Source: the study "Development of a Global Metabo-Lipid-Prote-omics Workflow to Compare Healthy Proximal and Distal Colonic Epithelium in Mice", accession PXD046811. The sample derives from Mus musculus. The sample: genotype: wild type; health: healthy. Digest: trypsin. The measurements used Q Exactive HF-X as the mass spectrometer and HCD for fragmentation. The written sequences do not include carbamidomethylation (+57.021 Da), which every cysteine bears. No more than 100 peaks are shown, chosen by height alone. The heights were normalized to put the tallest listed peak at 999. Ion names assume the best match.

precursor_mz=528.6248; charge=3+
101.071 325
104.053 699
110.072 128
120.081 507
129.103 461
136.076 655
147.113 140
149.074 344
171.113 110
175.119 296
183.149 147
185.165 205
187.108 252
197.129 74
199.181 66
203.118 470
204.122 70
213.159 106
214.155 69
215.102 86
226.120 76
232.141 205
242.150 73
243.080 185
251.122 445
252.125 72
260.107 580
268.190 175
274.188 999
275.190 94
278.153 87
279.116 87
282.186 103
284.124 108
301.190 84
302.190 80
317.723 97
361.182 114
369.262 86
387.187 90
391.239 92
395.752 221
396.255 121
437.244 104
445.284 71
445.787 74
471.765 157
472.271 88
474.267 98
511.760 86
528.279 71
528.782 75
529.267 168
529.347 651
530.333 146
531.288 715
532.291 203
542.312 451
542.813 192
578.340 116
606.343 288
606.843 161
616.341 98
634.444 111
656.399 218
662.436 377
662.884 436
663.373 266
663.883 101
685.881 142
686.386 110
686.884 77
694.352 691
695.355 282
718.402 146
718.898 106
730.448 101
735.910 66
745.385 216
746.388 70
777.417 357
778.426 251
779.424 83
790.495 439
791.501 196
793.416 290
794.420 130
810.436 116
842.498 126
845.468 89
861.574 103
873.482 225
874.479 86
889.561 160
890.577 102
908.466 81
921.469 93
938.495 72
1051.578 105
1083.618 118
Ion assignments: y1 at 175.119 | y2 at 274.188 | y5 at 616.341 | y6 at 745.385 | y7 at 873.482 | y7++ at 437.244 | y9 at 1083.618 | y9++ at 542.312 | y11++ at 606.343 | y12++ at 662.884 | b2 at 260.107 | y13-NH3++ at 718.402 | b2-NH3 at 243.080 | int. GAP at 226.120 | int. IGA at 242.150 | Q immonium at 101.071 | M immonium at 104.053 | y2 isotope at 275.190 | y9++ isotope at 542.813 | y11++ isotope at 606.843 | y13-NH3++ isotope at 718.898 | y6 isotope at 746.388 | y7 isotope at 874.479
Possible identities:
1. MQIGAPIKENIDVR | almost certain, 99%
Mods: none
Molecular formula: C68H118N20O21S
Calculated monoisotopic mass: 1582.8501 Da
Precursor error: +1.6 ppm
From protein: Polypeptide N-acetylgalactosaminyltransferase 3 (Galnt3, P70419)
Location: 80-93
Taxon: Mus musculus
Precursor neutral mass: 1582.853 Da
Order taken from the database: M1-Q2, G4-A5, P6-I7, N10-D12